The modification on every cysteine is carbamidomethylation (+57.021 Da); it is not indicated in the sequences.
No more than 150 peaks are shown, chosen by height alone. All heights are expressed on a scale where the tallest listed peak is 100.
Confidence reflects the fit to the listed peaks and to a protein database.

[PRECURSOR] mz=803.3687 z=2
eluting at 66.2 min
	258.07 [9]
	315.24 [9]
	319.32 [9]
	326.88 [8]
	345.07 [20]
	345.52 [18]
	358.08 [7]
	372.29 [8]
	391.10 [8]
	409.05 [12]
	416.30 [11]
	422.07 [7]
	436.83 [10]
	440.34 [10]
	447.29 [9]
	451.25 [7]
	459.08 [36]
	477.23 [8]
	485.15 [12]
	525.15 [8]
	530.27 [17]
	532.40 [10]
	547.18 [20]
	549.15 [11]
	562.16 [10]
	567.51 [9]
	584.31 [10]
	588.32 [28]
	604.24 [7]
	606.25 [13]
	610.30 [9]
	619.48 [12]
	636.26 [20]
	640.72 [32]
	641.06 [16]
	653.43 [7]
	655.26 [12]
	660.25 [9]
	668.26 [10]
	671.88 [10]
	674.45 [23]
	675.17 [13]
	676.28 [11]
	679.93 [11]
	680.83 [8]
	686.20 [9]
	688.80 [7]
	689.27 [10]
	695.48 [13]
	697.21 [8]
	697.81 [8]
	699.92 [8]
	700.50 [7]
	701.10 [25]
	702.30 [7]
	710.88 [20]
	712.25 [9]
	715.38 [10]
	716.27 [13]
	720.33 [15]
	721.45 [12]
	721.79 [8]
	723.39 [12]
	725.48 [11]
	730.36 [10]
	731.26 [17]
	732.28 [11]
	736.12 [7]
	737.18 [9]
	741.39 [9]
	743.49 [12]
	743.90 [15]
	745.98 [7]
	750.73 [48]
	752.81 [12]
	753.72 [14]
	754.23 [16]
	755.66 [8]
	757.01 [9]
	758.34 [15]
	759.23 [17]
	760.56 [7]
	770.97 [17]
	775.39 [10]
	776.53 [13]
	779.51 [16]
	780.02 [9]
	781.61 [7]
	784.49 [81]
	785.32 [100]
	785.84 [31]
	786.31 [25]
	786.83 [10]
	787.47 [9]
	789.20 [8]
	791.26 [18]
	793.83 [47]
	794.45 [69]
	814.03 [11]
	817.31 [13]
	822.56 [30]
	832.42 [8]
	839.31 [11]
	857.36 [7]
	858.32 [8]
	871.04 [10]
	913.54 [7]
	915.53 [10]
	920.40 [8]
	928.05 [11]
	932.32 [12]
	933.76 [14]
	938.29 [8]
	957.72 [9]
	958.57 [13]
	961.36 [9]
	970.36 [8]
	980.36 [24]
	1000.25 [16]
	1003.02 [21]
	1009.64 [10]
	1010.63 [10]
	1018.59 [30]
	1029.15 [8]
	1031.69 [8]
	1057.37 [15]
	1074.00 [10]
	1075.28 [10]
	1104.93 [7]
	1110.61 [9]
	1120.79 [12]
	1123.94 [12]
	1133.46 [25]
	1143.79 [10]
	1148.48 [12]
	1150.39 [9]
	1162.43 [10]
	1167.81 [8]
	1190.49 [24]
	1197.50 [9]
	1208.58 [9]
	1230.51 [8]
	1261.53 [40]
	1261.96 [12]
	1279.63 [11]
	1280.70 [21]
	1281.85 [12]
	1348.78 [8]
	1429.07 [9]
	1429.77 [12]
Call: NIYGTSGEPVGDAPAAS
Confidence: high, 99%
Elemental formula: C68H104N18O27
Monoisotopic mass: 1604.7318 Da
Mass error: -5.6 ppm
Cleavages seen: 9 of 16
Species: Prymnesium parvum
Observed mass: 1604.723 Da
Peak identities:
345.07,y4
416.30,y5
588.32,y7
784.49,y9
913.54,y10
970.36,y11
391.10,b3
549.15,b5
636.26,b6
822.56,b8
1018.59,b10
1190.49,b12
1261.53,b13
1429.77,b15
532.40,b5-NH3
794.45,prec-H2O 2+

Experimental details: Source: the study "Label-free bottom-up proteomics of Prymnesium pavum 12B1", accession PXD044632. Organism(s): Prymnesium parvum. Sample details: strain: 12B1; material: lyophilized cell pellet; extract: tryptic peptides (urea/SDS lysate). The proteins were cleaved with trypsin. Instrument used: Orbitrap Fusion. Fragmentation used: CID. The fragment scans are low resolution (about ±0.5 m/z).